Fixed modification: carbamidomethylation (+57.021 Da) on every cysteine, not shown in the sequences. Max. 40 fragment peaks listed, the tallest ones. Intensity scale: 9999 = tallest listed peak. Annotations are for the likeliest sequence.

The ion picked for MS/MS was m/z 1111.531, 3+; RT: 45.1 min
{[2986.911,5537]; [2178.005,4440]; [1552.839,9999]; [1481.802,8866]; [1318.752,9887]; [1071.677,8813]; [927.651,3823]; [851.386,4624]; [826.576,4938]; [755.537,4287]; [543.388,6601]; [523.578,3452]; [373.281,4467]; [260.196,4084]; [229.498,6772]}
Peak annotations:
y15 1552.839
y14 1481.802
y11 1071.677
y5 543.388
y8 826.576
y3 373.281
y7 755.537
y2 260.196
Peptide call: LFENYYSNDYEDNIAYSCGSTALVAVILK
Probability: 0.90
Calculated mass: 3331.5595 Da
Intensity explained: 57%
Bonds covered: 8 of 28
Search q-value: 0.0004
Neutral mass: 3331.571 Da
Residues the ladder does not order: L1-I14, Y16-C18, G19-T21, L23-V24, A25-V26, L28-K29

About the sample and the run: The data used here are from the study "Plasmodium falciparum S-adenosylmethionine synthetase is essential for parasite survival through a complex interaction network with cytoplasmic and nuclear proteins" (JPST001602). Experimental condition: organism: Plasmodium falciparum; strain: NF54; extract: streptavidin pull-down of biotinylated proteins; method: nanoLC-MS/MS Orbitrap Exploris 480 DDA positive mode. Peptides were produced with trypsin as the protease. Fragment ions were generated by HCD.